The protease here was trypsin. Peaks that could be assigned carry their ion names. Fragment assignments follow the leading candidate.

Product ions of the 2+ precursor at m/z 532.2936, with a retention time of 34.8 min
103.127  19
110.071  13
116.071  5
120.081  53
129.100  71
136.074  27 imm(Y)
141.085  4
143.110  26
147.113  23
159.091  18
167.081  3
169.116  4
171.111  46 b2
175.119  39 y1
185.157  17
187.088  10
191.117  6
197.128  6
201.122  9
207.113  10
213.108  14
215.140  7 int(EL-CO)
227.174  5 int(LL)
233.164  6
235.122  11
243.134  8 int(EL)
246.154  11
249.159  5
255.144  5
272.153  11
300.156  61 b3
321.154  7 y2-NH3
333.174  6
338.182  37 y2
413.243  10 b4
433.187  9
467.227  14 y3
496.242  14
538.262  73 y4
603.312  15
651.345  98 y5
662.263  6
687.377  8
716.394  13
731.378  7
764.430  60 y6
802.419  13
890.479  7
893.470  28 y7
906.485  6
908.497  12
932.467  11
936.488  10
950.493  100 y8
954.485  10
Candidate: LGELLAEYR - confident
PTMs: none | Chemical formula: C48H78N12O15 | Mass error: +1.6 ppm | Share of listed intensity explained: 55%